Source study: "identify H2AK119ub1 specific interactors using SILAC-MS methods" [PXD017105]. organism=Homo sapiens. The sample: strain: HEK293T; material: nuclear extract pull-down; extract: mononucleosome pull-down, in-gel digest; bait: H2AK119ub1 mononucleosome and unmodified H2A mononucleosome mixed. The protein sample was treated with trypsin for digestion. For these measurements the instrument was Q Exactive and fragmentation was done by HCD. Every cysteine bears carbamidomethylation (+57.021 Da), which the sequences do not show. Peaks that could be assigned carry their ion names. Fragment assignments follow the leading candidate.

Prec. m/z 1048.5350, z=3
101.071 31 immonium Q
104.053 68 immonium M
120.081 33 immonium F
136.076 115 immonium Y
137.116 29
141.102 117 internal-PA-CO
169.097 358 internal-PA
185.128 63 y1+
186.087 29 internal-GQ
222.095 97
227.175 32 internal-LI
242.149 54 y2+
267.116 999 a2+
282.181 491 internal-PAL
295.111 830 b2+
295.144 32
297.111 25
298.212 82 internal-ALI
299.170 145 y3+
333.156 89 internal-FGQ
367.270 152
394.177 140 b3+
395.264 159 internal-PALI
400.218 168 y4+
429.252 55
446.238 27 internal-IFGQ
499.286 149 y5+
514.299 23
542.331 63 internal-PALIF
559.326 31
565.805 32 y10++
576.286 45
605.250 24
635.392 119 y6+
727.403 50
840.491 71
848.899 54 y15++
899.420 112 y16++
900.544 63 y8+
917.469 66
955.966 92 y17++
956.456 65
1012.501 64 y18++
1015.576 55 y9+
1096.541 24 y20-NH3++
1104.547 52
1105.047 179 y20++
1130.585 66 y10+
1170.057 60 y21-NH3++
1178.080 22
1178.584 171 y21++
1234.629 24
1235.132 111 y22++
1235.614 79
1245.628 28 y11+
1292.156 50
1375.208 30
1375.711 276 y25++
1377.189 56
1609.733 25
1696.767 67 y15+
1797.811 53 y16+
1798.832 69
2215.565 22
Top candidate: MYVPALIFGQLLTSSNYDDDEK[+8.0142]K[+8.0142]VTGGR[+10.0083] - very high
Modified residues: a heavy SILAC label on K22, a heavy SILAC label on K23 and a heavy SILAC label on R28
Monoisotopic mass: 3142.5855 Da
Backbone bonds with an ion: 19 of 27
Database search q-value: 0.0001
Species: Homo sapiens